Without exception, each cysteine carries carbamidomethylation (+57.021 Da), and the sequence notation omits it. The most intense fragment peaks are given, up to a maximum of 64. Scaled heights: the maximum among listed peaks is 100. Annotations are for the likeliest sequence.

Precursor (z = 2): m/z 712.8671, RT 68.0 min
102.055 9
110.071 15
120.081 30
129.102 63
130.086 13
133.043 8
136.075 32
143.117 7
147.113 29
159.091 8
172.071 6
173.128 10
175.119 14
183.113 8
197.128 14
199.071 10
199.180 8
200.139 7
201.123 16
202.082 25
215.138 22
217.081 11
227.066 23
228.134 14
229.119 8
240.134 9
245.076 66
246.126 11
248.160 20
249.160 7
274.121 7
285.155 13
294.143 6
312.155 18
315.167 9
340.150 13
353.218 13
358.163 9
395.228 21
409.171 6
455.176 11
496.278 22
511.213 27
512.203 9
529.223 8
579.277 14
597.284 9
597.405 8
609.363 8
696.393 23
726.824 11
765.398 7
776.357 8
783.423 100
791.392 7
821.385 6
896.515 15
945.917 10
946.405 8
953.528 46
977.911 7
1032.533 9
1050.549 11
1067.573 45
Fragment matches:
| m/z | ion |
|---|---|
| 102.055 | a1 |
| 120.081 | imm(F) |
| 129.102 | y1-H2O |
| 130.086 | y1-NH3 |
| 147.113 | y1 |
| 172.071 | int(NG) |
| 173.128 | int(IS-CO) |
| 183.113 | int(IS-H2O) |
| 197.128 | int(LT-H2O) |
| 200.139 | int(IN-CO) |
| 201.123 | int(IS) |
| 215.138 | int(LT) |
| 217.081 | a2 |
| 227.066 | b2-H2O |
| 228.134 | int(IN) |
| 229.119 | int(DI) |
| 245.076 | b2 |
| 248.160 | y2 |
| 285.155 | int(ING) |
| 340.150 | b3-H2O |
| 358.163 | b3 |
| 395.228 | y3 |
| 455.176 | b4-NH3 |
| 496.278 | y4 |
| 511.213 | b5-H2O |
| 512.203 | b5-NH3 |
| 529.223 | b5 |
| 609.363 | y5 |
| 696.393 | y6 |
| 783.423 | y7 |
| 896.515 | y8 |
| 953.528 | y9 |
| 1050.549 | y10-NH3 |
| 1067.573 | y10 |
First choice: EDINGISSLTFTK (confident)
Theoretical neutral mass: 1423.7195 Da | Intensity explained: 70% | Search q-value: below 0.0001 | Precursor neutral mass: 1423.720 Da | Order not shown by the fragments: E1-D2

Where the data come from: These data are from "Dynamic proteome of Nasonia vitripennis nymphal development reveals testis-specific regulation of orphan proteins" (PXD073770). Sample origin: Nasonia vitripennis. The proteins had been digested by trypsin. The mass spectrometer used for acquisition was Q Exactive HF.